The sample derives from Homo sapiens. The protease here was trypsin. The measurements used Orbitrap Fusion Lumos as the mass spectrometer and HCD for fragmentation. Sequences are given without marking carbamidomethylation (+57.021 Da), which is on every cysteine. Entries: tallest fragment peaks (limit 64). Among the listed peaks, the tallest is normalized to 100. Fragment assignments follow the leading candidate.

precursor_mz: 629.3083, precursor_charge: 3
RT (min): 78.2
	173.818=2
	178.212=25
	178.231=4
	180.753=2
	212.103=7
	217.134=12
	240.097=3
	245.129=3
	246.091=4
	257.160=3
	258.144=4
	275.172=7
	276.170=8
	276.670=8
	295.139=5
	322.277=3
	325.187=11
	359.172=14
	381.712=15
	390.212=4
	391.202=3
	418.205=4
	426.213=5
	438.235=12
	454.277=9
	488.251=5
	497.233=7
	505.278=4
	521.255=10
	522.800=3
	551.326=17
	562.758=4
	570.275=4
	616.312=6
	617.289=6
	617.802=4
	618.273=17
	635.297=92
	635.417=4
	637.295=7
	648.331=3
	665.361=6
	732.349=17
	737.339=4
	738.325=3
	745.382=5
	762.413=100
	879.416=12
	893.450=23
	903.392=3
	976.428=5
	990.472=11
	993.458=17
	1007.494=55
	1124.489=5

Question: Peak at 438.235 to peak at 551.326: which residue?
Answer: The gap is 113.091, which matches leucine or isoleucine (L/I), residue mass 113.084.

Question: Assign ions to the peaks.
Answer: 275.17 y2 +QK, 438.24 y3 +Y, 551.33 y4 +L, 665.36 y5 +N, 762.41 y6 +P, 381.71 y6++, 893.45 y7 +M, 1007.49 y8 +N, 390.21 b2 +K[GG]F, 521.26 b3 +M, 635.30 b4 +N, 732.35 b5 +P, 879.42 b6 +F, 993.46 b7 +N, 497.23 b7++, 1124.49 b8 +M, 562.76 b8++, 257.16 y2-H2O, 258.14 y2-NH3, 648.33 y5-NH3, 745.38 y6-NH3, 990.47 y8-NH3, 617.80 y10-NH3++, 617.29 b4-H2O, 618.27 b4-NH3, 976.43 b7-NH3, 212.10 int. NP, 217.13 int. PF-CO, 245.13 int. PF, 246.09 int. MN, 325.19 int. PNL, 359.17 int. NPF, 488.25 int. PNLY, 616.31 int. PNLYQ

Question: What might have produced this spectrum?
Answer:
1. K[GG]FMNPFNMPNLYQK, high